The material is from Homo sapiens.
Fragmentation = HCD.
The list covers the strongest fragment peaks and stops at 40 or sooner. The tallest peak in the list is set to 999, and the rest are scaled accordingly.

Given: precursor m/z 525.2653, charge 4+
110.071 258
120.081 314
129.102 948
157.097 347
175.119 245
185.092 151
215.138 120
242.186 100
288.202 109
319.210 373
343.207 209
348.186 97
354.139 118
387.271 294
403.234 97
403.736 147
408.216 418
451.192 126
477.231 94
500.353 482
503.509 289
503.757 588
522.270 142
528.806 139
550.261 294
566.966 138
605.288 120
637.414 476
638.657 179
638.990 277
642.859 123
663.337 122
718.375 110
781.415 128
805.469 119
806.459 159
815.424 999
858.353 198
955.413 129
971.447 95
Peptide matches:
- SPSEHFELDLKPLQENSK (0.90)
PTMs: none; Elemental formula: C92H144N24O32; Calculated monoisotopic mass: 2097.0378 Da; Explained intensity: 58%; From protein: Protocadherin alpha-C2 (PCDHAC2, Q9Y5I4); Protein positions: 188-205; Order taken from the database: S3-E7, L8-D9, L10-K11, N16-K18
Fragment matches:
* 110.07 = H immonium
* 120.08 = F immonium
* 129.10 = y1-H2O
* 157.10 = a2
* 185.09 = b2
* 348.19 = y3
* 354.14 = int. SEH
* 408.22 = y7++
* 451.19 = int. PSEH
* 477.23 = y4
* 503.51 = y17++++
* 503.76 = y17++++ iso1
* 528.81 = y9++
* 605.29 = y5
* 638.66 = y16+++
* 638.99 = y16+++ iso1
* 642.86 = y11++
* 718.38 = y6
* 815.42 = y7